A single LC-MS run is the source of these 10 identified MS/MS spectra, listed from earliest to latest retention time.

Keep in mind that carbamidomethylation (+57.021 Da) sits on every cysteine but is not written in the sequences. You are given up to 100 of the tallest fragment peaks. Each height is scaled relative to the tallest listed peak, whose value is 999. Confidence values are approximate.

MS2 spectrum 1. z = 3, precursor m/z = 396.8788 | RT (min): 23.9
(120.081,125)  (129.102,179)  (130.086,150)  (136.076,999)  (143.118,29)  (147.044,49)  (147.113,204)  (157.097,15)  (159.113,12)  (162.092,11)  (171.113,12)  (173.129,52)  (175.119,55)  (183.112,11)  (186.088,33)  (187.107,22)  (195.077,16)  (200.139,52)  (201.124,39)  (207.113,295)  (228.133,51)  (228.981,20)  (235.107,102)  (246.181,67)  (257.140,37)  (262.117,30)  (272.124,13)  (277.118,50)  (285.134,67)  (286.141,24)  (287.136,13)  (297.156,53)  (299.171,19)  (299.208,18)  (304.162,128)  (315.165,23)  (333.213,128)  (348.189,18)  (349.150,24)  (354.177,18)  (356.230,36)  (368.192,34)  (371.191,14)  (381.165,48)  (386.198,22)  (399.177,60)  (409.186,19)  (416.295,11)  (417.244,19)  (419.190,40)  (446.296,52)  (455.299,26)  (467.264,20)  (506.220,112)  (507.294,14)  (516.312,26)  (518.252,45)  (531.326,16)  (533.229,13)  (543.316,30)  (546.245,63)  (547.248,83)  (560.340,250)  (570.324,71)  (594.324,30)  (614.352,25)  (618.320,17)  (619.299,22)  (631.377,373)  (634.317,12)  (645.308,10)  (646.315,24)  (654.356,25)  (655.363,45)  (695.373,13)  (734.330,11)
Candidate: KAVGVDLSDER
Probability correct: 0.90
Elemental formula: C49H85N15O19
Measured neutral mass: 1187.615 Da
Fragment annotation: y2 = 304.162 | y4 = 506.220 | b6 = 570.324 | y1 = 175.119 | b2 = 200.139 | y3 = 419.190 | b4 = 356.230 | b5 = 455.299 | y5 = 619.299 | b3 = 299.208 | y2-NH3 = 287.136 | y6 = 734.330 | b2-NH3 = 183.112

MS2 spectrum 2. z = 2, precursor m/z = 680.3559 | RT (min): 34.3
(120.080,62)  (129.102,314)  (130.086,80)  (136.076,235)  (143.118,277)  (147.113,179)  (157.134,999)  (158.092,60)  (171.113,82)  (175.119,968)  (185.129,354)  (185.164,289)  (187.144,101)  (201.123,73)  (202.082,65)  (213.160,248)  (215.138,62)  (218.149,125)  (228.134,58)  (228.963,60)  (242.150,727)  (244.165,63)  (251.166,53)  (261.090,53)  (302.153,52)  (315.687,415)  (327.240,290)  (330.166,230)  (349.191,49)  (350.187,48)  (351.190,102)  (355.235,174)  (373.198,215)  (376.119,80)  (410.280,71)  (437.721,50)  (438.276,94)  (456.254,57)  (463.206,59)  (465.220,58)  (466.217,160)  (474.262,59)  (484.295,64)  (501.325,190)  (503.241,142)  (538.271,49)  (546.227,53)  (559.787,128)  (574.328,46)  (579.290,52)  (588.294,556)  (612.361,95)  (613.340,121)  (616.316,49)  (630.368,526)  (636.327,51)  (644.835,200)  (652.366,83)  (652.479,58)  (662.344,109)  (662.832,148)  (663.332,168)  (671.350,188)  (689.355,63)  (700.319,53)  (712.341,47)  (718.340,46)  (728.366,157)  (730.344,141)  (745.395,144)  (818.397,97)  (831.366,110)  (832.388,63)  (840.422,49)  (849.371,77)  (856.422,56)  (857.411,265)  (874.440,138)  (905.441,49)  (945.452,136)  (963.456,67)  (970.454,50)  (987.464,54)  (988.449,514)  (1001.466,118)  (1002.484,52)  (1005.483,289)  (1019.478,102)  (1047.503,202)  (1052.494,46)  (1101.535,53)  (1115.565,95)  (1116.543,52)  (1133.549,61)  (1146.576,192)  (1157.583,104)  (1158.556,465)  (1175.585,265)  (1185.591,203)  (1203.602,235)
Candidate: AIGIMEDEGLRR
Probability correct: 0.99
Elemental formula: C56H98N18O19S
Measured neutral mass: 1358.697 Da
Fragment annotation: a2 = 157.134 | y1 = 175.119 | b3 = 242.150 | y10(2+) = 588.294 | y5 = 630.368 | y8-NH3 = 988.449 | y10-NH3 = 1158.556 | b2 = 185.129 | a4 = 327.240 | y8 = 1005.483 | internal IG-CO = 143.118 | y10 = 1175.585 | y7-NH3 = 857.411 | y6(2+) = 373.198 | b11 = 1185.591 | y11(2+) = 644.835 | y4 = 501.325 | precursor-H2O(2+) = 671.350 | b4 = 355.235 | y6-NH3 = 728.366 | y6 = 745.395 | y8(2+) = 503.241 | b7 = 730.344 | y7 = 874.440 | y9(2+) = 559.787 | y5-NH3 = 613.340 | y10-H2O = 1157.583 | y5-H2O = 612.361 | internal IG = 171.113 | internal MED = 376.119 | y4-NH3 = 484.295 | y1-NH3 = 158.092 | internal EGLR = 456.254 | y7-H2O = 856.422 | y8-H2O = 987.464 | y9-NH3 = 1101.535 | internal ME = 261.090 | internal GIM = 302.153 | y10-H2O(2+) = 579.290 | y11-NH3(2+) = 636.327 | y7(2+) = 437.721 | b7-H2O = 712.341

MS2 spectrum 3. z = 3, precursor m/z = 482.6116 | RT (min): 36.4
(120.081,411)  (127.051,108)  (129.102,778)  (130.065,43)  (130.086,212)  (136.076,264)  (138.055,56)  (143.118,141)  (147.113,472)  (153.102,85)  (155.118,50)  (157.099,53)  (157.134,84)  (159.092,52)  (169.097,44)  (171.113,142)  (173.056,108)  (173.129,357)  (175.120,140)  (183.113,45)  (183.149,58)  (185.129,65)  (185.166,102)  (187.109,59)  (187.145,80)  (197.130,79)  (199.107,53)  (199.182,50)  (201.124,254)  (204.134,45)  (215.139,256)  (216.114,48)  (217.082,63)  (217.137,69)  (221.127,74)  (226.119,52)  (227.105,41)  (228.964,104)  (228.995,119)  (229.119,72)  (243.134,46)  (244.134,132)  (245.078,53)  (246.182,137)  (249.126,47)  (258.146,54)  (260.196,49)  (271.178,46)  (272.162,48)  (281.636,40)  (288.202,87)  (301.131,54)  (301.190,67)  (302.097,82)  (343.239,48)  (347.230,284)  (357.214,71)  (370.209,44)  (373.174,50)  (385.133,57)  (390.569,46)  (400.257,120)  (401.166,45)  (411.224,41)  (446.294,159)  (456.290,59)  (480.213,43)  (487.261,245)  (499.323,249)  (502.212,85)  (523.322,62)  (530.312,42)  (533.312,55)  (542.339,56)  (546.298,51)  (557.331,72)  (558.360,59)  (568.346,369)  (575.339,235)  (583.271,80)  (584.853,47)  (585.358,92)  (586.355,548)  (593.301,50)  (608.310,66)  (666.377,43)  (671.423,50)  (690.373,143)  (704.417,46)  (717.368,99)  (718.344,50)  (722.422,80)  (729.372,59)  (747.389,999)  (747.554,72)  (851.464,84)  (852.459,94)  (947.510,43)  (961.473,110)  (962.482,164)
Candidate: KTIGVSIGDEVTVK
Probability correct: 0.99
Elemental formula: C63H112N16O22
Measured neutral mass: 1444.813 Da
Fragment annotation: y7 = 747.389 | y1-H2O = 129.102 | b6 = 586.355 | y1 = 147.113 | b6-H2O = 568.346 | y3 = 347.230 | y4-NH3(2+) = 215.139 | b5 = 499.323 | y5 = 575.339 | y1-NH3 = 130.086 | y4 = 446.294 | y6 = 690.373 | y2 = 246.182 | b4 = 400.257 | internal GDE = 302.097 | y5-H2O = 557.331 | internal IGVS = 357.214 | y7-H2O = 729.372 | a6 = 558.360 | internal SIG = 258.146 | internal SIGD = 373.174 | b3 = 343.239 | internal TIG = 272.162 | internal GDEV = 401.166 | y9 = 947.510

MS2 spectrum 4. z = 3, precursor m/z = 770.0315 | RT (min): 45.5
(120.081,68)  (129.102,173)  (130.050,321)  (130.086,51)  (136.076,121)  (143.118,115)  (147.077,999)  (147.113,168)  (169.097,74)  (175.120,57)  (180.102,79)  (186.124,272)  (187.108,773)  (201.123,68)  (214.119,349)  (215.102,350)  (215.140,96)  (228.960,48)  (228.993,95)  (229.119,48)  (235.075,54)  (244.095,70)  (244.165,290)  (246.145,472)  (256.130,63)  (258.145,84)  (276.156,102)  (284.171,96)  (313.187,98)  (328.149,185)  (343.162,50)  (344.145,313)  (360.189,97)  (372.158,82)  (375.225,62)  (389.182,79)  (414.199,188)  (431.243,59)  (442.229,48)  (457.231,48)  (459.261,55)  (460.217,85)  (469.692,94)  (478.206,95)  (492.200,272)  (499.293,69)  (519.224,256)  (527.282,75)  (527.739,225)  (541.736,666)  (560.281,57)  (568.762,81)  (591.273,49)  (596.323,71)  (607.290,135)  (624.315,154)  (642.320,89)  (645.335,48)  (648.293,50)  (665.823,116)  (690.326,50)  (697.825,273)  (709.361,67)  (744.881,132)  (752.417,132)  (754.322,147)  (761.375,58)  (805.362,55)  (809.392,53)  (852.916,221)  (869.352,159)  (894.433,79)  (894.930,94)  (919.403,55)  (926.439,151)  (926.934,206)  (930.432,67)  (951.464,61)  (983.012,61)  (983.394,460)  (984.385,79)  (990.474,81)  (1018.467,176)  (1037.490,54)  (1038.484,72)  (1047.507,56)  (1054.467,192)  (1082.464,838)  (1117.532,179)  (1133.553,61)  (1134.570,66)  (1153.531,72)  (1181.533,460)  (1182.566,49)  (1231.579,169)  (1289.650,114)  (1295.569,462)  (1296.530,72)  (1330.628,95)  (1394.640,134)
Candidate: DVEIM[+15.9949]SEAQGVNMDREIVEK
Probability correct: 0.99
Elemental formula: C94H158N26O37S2
Measured neutral mass: 2307.073 Da
Fragment annotation: a2 = 187.108 | b2 = 215.102 | b3 = 344.145 | y15(2+) = 852.916 | y16(2+)+i = 926.934 | y1-H2O = 129.102 | y1 = 147.113 | y16(2+) = 926.439 | y13(2+) = 744.881 | y11 = 1289.650 | y2 = 276.156 | y16-CH4SO(2+)+i = 894.930 | y2-H2O = 258.145 | y16-CH4SO(2+) = 894.433 | y18-H2O(2+) = 1038.484 | y12(2+) = 709.361 | y3 = 375.225 | y9 = 1133.553 | y18(2+) = 1047.507 | y14(2+) = 809.392 | y1-NH3 = 130.086 | y11(2+) = 645.335 | b4 = 457.231

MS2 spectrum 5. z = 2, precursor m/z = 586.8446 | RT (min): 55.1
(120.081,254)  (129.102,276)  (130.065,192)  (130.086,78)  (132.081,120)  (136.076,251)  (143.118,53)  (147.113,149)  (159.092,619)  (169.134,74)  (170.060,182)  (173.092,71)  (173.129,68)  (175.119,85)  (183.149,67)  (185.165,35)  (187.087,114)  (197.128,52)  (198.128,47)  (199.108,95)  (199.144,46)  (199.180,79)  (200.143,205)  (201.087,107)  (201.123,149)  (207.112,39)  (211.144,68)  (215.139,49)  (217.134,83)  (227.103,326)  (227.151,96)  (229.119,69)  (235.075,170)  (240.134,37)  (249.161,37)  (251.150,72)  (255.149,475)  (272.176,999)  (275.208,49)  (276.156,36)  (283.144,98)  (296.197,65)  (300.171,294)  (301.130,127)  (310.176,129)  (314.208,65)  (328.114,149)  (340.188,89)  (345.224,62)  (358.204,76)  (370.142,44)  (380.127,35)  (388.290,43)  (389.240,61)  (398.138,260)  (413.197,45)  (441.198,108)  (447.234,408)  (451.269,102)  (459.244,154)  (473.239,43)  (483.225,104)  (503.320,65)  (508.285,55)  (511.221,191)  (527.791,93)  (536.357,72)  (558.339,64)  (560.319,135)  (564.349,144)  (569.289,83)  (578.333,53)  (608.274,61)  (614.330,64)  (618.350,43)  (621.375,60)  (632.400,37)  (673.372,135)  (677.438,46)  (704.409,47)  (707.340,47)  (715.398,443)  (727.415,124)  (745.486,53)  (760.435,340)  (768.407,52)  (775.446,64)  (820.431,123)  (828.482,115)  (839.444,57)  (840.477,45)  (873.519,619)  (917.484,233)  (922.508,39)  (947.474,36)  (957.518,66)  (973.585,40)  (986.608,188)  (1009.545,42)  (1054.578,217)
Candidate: WLLSIIHYK
Probability correct: 0.99
Elemental formula: C59H89N13O12
Measured neutral mass: 1171.675 Da
Fragment annotation: a2 = 272.176 | Imm-W = 159.092 | y7 = 873.519 | y3 = 447.234 | y6 = 760.435 | b2 = 300.171 | y1-H2O = 129.102 | Imm-Y = 136.076 | y8 = 986.608 | y1 = 147.113 | y4 = 560.319 | y2 = 310.176 | internal SIIH = 451.269 | y1-NH3 = 130.086 | internal LLS = 314.208 | internal LLS-H2O = 296.197 | precursor-NH3(2+) = 578.333

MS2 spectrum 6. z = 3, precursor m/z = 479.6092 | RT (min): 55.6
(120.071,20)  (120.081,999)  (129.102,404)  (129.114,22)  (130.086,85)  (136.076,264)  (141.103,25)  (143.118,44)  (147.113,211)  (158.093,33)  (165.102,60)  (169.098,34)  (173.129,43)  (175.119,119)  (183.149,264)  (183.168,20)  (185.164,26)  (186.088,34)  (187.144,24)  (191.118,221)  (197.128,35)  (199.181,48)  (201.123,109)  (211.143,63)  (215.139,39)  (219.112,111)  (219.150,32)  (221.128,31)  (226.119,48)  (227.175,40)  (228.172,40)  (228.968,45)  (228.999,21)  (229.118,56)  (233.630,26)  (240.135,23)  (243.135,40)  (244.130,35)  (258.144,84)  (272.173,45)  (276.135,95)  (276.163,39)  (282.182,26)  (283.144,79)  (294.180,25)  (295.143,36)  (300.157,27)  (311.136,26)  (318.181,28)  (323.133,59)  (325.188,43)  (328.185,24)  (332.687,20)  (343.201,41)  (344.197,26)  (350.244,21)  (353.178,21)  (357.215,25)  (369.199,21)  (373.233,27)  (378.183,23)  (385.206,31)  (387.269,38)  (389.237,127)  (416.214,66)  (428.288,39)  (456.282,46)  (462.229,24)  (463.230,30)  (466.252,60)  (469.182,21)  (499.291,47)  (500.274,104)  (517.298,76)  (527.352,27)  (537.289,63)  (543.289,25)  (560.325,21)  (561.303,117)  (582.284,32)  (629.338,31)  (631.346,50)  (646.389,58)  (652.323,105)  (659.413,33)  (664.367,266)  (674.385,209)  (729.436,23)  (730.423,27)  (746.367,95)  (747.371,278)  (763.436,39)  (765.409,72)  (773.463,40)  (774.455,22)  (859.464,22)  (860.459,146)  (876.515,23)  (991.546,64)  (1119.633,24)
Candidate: AFVKDLVFQLEK
Probability correct: 0.99
Elemental formula: C69H109N15O18
Measured neutral mass: 1435.806 Da
Fragment annotation: Imm-F = 120.081 | y1-H2O = 129.102 | y5 = 664.367 | a2 = 191.118 | y1 = 147.113 | b6 = 674.385 | y3 = 389.237 | b5 = 561.303 | b2 = 219.112 | internal DL-CO = 201.123 | y4-NH3 = 500.274 | internal FQ = 276.135 | y1-NH3 = 130.086 | y2-H2O = 258.144 | y4 = 517.298 | y8 = 991.546 | a6 = 646.389 | internal DL = 229.118 | y4-H2O = 499.291 | internal VKDL = 456.282 | internal LE = 243.135 | b7 = 773.463 | internal VK = 228.172 | y6 = 763.436 | internal LE-CO = 215.139 | internal KD = 244.130 | b3 = 318.181 | b5-H2O = 543.289 | internal KDL = 357.215 | internal DLV = 328.185 | y9 = 1119.633 | y7 = 876.515 | y9(2+) = 560.325 | y5(2+) = 332.687

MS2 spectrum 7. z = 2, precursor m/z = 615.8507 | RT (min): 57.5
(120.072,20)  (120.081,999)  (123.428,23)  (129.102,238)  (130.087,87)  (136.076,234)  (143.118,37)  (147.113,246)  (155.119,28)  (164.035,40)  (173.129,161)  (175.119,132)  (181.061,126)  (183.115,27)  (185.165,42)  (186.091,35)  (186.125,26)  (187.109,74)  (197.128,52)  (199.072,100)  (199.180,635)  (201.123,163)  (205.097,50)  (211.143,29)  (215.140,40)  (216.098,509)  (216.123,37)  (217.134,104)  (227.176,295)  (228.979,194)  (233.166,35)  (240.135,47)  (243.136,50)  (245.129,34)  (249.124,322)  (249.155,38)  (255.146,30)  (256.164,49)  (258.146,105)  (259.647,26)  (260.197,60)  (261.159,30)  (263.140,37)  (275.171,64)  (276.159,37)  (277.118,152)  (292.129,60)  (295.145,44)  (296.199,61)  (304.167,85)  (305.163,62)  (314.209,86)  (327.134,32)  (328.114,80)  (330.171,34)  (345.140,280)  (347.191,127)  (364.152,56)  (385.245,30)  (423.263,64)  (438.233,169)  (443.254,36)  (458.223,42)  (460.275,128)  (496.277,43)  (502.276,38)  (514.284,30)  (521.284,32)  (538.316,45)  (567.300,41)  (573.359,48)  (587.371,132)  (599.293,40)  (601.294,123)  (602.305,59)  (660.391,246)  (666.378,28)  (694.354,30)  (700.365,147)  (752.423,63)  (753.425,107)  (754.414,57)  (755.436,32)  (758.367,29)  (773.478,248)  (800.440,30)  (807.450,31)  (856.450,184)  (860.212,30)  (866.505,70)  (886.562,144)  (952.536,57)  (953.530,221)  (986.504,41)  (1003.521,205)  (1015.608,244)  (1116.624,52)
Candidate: SQEILSILAEK
Probability correct: 0.99
Elemental formula: C54H95N13O19
Measured neutral mass: 1229.687 Da
Fragment annotation: b2 = 216.098 | b3 = 345.140 | y7 = 773.478 | y6 = 660.391 | y1 = 147.113 | y9 = 1015.608 | y1-H2O = 129.102 | y8 = 886.562 | y4 = 460.275 | y3 = 347.191 | b7-H2O = 753.425 | y2-H2O = 258.146 | b2-NH3 = 199.072 | y1-NH3 = 130.087 | internal ILS = 314.209 | b3-NH3 = 328.114 | b8-H2O = 866.505 | internal ILS-H2O = 296.199 | y5 = 573.359 | b4 = 458.223 | y2 = 276.159 | y4-NH3 = 443.254 | y3-NH3 = 330.171 | b3-H2O = 327.134 | internal SILA = 385.245

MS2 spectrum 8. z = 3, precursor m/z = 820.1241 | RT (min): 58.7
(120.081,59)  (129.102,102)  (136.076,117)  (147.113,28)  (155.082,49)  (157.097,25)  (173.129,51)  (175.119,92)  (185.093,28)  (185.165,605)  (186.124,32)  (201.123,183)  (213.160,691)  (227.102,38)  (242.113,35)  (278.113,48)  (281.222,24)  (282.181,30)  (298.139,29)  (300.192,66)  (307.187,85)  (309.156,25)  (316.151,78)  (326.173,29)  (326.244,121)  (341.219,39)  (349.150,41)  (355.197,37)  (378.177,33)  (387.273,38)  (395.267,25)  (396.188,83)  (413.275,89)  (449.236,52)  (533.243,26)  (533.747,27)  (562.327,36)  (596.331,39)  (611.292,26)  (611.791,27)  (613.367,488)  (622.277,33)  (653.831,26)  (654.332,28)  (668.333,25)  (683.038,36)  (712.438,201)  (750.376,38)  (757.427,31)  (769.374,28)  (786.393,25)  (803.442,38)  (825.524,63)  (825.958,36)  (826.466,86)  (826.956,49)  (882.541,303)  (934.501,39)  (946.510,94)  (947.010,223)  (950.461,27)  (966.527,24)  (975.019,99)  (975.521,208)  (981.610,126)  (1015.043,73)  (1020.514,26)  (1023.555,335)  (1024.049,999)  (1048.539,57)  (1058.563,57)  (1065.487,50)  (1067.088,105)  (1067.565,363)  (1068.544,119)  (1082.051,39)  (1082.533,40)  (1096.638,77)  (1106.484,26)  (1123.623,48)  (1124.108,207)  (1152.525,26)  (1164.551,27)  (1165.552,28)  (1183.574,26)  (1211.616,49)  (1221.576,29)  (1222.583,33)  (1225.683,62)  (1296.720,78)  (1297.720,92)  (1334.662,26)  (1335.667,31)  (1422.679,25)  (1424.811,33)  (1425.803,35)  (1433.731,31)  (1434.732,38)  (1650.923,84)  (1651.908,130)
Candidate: IVISPGPGSPEKAEDVGIVPEVIR
Probability correct: 0.99
Elemental formula: C110H184N28O35
Measured neutral mass: 2457.350 Da
Fragment annotation: b2 = 213.160 | a2 = 185.165 | y5 = 613.367 | y20(2+) = 1023.555 | y8 = 882.541 | y19(2+)+i = 975.521 | y6 = 712.438 | internal IS = 201.123 | y9 = 981.610 | b3 = 326.244 | internal VG-CO = 129.102 | y19(2+) = 975.019 | y18(2+) = 946.510 | y1 = 175.119 | y12+i = 1297.720 | b4 = 413.275 | y5(2+) = 307.187 | y15 = 1650.923 | internal PGPGS = 396.188 | y12 = 1296.720 | y10 = 1096.638 | y20-NH3(2+) = 1015.043 | internal VIS = 300.192 | y7 = 825.524 | y11 = 1225.683 | y21-NH3(2+) = 1058.563 | internal IS-CO = 173.129 | internal PG = 155.082 | y3 = 387.273 | internal PE = 227.102 | internal PEK = 355.197 | y15(2+) = 825.958 | internal SPG = 242.113 | y13+i = 1425.803 | y13 = 1424.811 | internal VIS-H2O = 282.181 | internal VPE = 326.173 | internal SP = 185.093 | internal VG = 157.097 | b4-H2O = 395.267 | internal PGPG = 309.156

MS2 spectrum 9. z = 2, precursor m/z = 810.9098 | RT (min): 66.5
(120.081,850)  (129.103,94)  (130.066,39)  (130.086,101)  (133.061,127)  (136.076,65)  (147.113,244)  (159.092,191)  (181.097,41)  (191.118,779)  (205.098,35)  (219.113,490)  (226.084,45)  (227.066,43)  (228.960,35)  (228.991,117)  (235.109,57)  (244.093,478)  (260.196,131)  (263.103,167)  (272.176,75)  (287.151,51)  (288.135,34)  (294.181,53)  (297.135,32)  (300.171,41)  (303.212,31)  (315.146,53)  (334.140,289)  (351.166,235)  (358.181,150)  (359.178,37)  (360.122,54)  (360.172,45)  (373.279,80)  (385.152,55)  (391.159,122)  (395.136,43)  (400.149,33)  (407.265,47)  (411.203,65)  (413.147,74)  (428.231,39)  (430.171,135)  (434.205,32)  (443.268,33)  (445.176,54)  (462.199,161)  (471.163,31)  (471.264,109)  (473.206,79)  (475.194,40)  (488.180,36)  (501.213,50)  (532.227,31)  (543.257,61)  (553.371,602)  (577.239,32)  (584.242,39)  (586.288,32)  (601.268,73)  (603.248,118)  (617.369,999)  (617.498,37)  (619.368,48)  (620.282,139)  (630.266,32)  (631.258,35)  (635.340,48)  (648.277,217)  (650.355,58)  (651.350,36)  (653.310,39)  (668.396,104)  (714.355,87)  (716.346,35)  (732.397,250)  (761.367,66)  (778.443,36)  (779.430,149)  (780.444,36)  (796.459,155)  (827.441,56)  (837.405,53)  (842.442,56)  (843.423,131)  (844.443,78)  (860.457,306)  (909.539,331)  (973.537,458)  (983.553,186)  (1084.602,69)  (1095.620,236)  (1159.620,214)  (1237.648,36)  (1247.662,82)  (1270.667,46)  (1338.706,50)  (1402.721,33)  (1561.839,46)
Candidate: AFDQWLQDPM[+15.9949]IIK
Probability correct: 0.99
Elemental formula: C75H113N17O21S
Measured neutral mass: 1619.805 Da
Fragment annotation: y5 = 617.369 | Imm-F = 120.081 | a2 = 191.118 | y5-CH4SO = 553.371 | b2 = 219.113 | internal DQ = 244.093 | y8 = 973.537 | y8-CH4SO = 909.539 | y7 = 860.457 | b3 = 334.140 | y6 = 732.397 | y1 = 147.113 | y9-CH4SO = 1095.620 | b5 = 648.277 | y9 = 1159.620 | Imm-W = 159.092 | internal FD = 263.103 | b4 = 462.199 | y7-CH4SO = 796.459 | internal PM[+15.9949]I = 358.181 | a5 = 620.282 | internal DQW = 430.171 | y7-NH3 = 843.423 | y2 = 260.196 | internal FDQ = 391.159 | internal PM[+15.9949]II = 471.264 | y6-CH4SO = 668.396 | y1-NH3 = 130.086 | y1-H2O = 129.103 | y3 = 373.279 | internal DPM[+15.9949]I = 473.206 | internal WL-CO = 272.176 | b6 = 761.367 | internal DQWL = 543.257 | internal FD-CO = 235.109 | y7-H2O = 842.442 | b4-NH3 = 445.176 | internal DPM[+15.9949] = 360.122 | internal QW = 315.146 | internal QW-CO = 287.151 | y11-CH4SO = 1338.706 | y10-H2O(2+) = 635.340 | internal WL = 300.171 | internal QWL = 428.231 | internal QDPM[+15.9949] = 488.180 | b5-NH3 = 631.258 | internal FDQW = 577.239 | b5-H2O = 630.266 | a4 = 434.205

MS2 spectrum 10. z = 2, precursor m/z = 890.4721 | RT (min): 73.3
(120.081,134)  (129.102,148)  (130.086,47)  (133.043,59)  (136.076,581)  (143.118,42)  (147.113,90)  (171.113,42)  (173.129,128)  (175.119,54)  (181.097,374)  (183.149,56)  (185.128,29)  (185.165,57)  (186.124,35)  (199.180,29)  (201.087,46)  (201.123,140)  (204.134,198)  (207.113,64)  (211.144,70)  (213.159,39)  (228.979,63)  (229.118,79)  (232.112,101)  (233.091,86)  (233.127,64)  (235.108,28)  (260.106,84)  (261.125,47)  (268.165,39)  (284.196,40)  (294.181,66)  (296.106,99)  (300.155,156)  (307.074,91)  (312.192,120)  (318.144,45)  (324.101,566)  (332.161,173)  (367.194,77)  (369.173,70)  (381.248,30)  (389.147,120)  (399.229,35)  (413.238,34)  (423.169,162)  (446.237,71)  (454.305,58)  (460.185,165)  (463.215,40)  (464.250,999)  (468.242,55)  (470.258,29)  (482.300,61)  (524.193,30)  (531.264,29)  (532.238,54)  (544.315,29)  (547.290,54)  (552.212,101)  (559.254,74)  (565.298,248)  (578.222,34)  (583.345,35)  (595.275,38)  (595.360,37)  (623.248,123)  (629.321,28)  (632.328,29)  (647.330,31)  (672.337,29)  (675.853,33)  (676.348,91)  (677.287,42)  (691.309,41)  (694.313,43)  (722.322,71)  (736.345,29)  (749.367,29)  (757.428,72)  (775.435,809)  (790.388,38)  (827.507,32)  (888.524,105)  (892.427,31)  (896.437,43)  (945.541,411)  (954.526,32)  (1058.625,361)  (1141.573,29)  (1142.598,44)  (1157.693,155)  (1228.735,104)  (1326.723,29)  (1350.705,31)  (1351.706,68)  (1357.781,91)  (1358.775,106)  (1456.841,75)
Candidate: YCVEAVLGLPLTPYGK
Probability correct: 0.99
Elemental formula: C83H130N18O23S
Measured neutral mass: 1778.930 Da
Fragment annotation: y4 = 464.250 | y7 = 775.435 | Imm-Y = 136.076 | b2 = 324.101 | y9 = 945.541 | y10 = 1058.625 | y5 = 565.298 | y2 = 204.134 | internal CVEA = 460.185 | b3 = 423.169 | internal VEA = 300.155 | y11 = 1157.693 | y1-H2O = 129.102 | internal VE-CO = 201.123 | b5 = 623.248 | internal PLT = 312.192 | internal CVE = 389.147 | y13+i = 1358.775 | y8 = 888.524 | y12 = 1228.735 | internal CV-CO = 232.112 | b4 = 552.212 | a2 = 296.106 | y13 = 1357.781 | y1 = 147.113 | internal CV = 260.106 | internal VE = 229.118 | y3 = 367.194 | y14 = 1456.841 | y7-H2O = 757.428 | y4-H2O = 446.237 | b6 = 722.322 | internal LP = 211.144 | internal PLT-H2O = 294.181 | internal PY-CO = 233.127 | Imm-C(cam) = 133.043 | internal VL-CO = 185.165 | internal LP-CO = 183.149 | y5-H2O = 547.290 | y1-NH3 = 130.086 | internal PY = 261.125 | internal EA = 201.087 | internal PYG = 318.144 | internal AV = 171.113 | internal AV-CO = 143.118 | internal AVL = 284.196 | internal VL = 213.159 | internal GLP = 268.165 | y2-H2O = 186.124 | internal EAVL = 413.238 | b8 = 892.427 | internal LGLP = 381.248

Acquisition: Recorded for this sample: organism: Metallosphaera javensis and Candidatus Micrarchaeota ARM-1; material: whole cells; treatment: co-culture with symbiont ARM-1. Proteolysis: trypsin. How were the spectra acquired? On Orbitrap Exploris 480, using HCD.